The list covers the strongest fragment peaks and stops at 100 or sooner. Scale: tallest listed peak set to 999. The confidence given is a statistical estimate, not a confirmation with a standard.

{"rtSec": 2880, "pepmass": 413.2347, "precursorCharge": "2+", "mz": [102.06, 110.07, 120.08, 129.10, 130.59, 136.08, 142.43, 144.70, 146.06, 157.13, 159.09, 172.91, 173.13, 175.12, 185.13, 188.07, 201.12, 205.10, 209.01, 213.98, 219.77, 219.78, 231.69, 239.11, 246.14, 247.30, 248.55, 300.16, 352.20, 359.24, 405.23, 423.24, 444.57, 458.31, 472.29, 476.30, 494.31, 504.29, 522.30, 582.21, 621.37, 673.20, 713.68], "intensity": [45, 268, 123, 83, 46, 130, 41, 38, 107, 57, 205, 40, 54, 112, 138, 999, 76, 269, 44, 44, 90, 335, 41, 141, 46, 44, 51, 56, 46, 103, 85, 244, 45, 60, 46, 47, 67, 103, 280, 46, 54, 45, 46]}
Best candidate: HTIAVVW
How sure: firm
Mods: none
Elemental formula: C40H60N10O9
Calculated mass: 824.4545 Da
Mass error: +0.5 ppm
Matched intensity: 35%
Bonds covered: 5 of 6
Organism: Homo sapiens
Peaks accounted for:
- imm(H), 110.07
- imm(W), 159.09
- y1, 205.10
- b2, 239.11
- b3, 352.20
- b4-H2O, 405.23
- b4, 423.24
- a5, 494.31
- b5-H2O, 504.29
- b5, 522.30
- b6, 621.37

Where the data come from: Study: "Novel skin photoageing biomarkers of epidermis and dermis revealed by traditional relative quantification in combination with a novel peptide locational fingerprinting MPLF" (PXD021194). This one is from Homo sapiens. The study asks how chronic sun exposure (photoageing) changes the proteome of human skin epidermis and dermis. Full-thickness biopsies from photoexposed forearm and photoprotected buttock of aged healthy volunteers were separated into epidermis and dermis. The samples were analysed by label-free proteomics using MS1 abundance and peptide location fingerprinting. Recorded for this sample: material: skin epidermis. Protein cleavage by trypsin. The measurements used Q Exactive as the mass spectrometer and HCD for fragmentation.